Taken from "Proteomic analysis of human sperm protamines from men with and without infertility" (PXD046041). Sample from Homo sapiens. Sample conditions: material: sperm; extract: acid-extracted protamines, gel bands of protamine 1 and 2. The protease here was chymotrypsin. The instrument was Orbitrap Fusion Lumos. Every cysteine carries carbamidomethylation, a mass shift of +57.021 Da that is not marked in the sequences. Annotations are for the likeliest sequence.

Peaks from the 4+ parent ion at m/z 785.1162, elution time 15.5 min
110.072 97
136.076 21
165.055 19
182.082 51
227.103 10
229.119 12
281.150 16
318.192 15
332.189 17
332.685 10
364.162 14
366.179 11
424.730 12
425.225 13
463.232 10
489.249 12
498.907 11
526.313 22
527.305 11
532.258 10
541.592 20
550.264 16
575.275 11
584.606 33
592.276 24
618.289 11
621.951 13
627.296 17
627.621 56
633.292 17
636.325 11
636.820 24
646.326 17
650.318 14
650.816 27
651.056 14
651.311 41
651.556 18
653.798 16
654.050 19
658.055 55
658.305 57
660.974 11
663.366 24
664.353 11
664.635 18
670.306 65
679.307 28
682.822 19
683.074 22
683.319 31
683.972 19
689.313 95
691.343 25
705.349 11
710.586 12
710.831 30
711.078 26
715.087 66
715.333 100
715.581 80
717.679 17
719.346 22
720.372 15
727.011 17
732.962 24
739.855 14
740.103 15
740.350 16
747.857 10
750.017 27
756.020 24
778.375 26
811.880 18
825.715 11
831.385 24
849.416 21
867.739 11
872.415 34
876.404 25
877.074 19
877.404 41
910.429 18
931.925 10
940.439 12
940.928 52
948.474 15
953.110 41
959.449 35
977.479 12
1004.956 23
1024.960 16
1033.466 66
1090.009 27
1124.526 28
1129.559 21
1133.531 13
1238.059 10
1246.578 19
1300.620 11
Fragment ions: 182.082 (y1 +Y) | 281.150 (y2 +V) | 646.326 (y5 +HVE) | 872.415 (y7 +PE) | 959.449 (y8 +S) | 1129.559 (y10 +GL) | 1238.059 (y22 2+) | 526.313 (b4) | 663.366 (b5 +H) | 332.189 (b5 2+) | 424.730 (b7 2+ +GQ) | 489.249 (b8 2+ +E) | 1300.620 (b11 +Q(deam)GH) | 650.816 (b11 2+) | 719.346 (b12 2+ +H) | 747.857 (b13 2+ +G) | 498.907 (b13 3+) | 811.880 (b14 2+ +Q) | 541.592 (b14 3+) | 876.404 (b15 2+ +E) | 584.606 (b15 3+) | 940.928 (b16 2+ +E) | 627.621 (b16 3+) | 1004.956 (b17 2+ +Q) | 670.306 (b17 3+) | 1033.466 (b18 2+ +G) | 689.313 (b18 3+) | 1090.009 (b19 2+ +L) | 727.011 (b19 3+) | 1133.531 (b20 2+ +S) | 756.020 (b20 3+) | 1246.578 (b22 2+ +PE) | 831.385 (b22 3+) | 877.074 (b23 3+ +H) | 953.110 (b25 3+ +VE) | 910.429 (y16-H2O 2+) | 710.831 (b12-NH3 2+) | 931.925 (b16-H2O 2+) | 1024.960 (b18-NH3 2+) | 1124.526 (b20-H2O 2+) | 227.103 (internal-PE) | 229.119 (internal-VE) | 364.162 (internal-PEH) | 366.179 (internal-EHV) | 463.232 (internal-PEHV) | 592.276 (internal-PEHVE) | 691.343 (internal-PEHVEV) | 110.072 (imm H) | 136.076 (imm Y) | 877.404 (b23 3+ M+1)
Candidates, best first:
  RQQLHGQEQ(deam)GHHGQEEQGLSPEHVEVY (90%)
  RQQLHGQ(deam)EQGHHGQEEQGLSPEHVEVY (5%)
From protein: Protamine-2 (PRM2, P04554); Position in protein: 18-44; Precursor neutral mass: 3136.436 Da; Order not shown by the fragments: R1-L4, G6-Q7, Q9-H11, P21-E22, V24-E25